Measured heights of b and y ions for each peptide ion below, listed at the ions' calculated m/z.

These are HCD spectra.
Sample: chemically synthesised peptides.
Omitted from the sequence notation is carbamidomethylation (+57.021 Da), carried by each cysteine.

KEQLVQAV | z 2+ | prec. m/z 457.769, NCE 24
118.086|480 y1
189.123|679 y2
258.145|30 b2
299.682|160 b5(2+)
317.182|220 y3
363.711|490 b6(2+)
386.203|80 b3
399.229|300 b7(2+)
416.250|40 y4
499.287|250 b4
529.334|20 y5
598.356|769 b5
657.393|10 y6
726.414|999 b6
797.452|769 b7

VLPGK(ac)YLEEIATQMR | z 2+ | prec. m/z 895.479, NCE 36
175.119|210 y1
434.218|130 y3
535.266|190 y4
606.303|360 y5
719.387|400 y6
789.403|230 y13(2+)
848.429|490 y7
977.472|829 y8
1090.556|999 y9
1253.620|989 y10
1423.725|80 y11
1480.746|350 y12
1577.799|220 y13

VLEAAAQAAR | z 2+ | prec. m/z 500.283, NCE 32
175.119|60 y1
213.160|330 b2
246.156|30 y2
317.193|80 y3
342.202|70 b3
413.239|20 b4
445.252|90 y4
516.289|260 y5
587.326|320 y6
658.363|500 y7
787.406|999 y8
900.490|110 y9

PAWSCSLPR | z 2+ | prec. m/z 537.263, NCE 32
169.097|619 b2
175.119|180 y1
272.172|180 y2
355.176|120 b3
385.256|60 y3
442.208|40 b4
453.219|50 y7(2+)
472.288|120 y4
632.318|230 y5
719.350|729 y6
802.355|30 b7
905.430|999 y7
976.467|529 y8

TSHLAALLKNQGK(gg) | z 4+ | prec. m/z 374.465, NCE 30
189.087|130 b2
220.119|40 b4(2+)
255.637|80 b5(2+)
261.156|759 y1
291.156|30 b6(2+)
318.177|270 y2
326.146|899 b3
393.228|190 b11(3+)
401.233|90 y6(2+)
439.230|500 b4
446.236|420 y3
457.775|30 y7(2+)
510.267|689 b5
560.279|80 y4
581.304|999 b6
688.374|290 y5
694.388|230 b7
697.399|40 y12(2+)
801.458|80 y6
807.472|30 b8

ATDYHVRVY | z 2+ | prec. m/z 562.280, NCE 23
173.092|200 b2
182.081|120 y1
281.150|140 y2
288.119|280 b3
337.193|190 y5(2+)
418.724|679 y6(2+)
422.209|490 b7(2+)
437.251|609 y3
451.182|90 b4
471.743|999 b8(2+)
476.238|829 y7(2+)
526.762|529 y8(2+)
536.319|659 y4
588.241|390 b5
673.378|799 y5
687.310|390 b6
836.441|270 y6
843.411|140 b7
942.479|50 b8
951.468|440 y7

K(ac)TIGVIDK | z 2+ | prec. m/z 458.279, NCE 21
147.113|140 y1
262.140|250 y2
272.160|410 b2
375.224|250 y3
385.245|120 b3
442.266|70 b4
474.292|30 y4
531.314|490 y5
541.334|120 b5
644.398|999 y6
654.419|30 b6
745.445|490 y7
769.445|80 b7

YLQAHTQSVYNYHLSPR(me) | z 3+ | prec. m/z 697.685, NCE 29
189.135|170 y1
312.185|649 y5(2+)
373.219|549 y3
405.213|200 b3
476.250|130 b4
486.303|999 y4
532.270|140 y8(2+)
623.362|749 y5
689.349|490 y11(2+)
739.873|350 y12(2+)
786.426|200 y6
808.402|729 y13(2+)
843.921|599 y14(2+)
907.950|150 y15(2+)
929.448|180 b8
1028.516|140 b9
1063.532|220 y8
1468.686|140 b12

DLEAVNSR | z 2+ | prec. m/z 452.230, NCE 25
175.119|20 y1
229.118|490 b2
238.135|30 y4(2+)
262.151|50 y2
338.175|10 y6(2+)
358.161|170 b3
376.194|250 y3
394.717|10 y7(2+)
429.198|90 b4
475.262|310 y4
546.299|729 y5
675.342|999 y6

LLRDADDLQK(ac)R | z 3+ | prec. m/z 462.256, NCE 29
175.119|120 y1
227.175|30 b2
237.145|30 y3(2+)
293.687|60 y4(2+)
342.687|70 b6(2+)
345.224|410 y2
383.277|20 b3
400.201|130 b7(2+)
473.283|959 y3
498.303|30 b4
569.341|70 b5
579.797|130 y9(2+)
586.367|180 y4
636.339|200 y10(2+)
684.367|190 b6
701.394|100 y5
799.394|999 b7
912.479|80 b8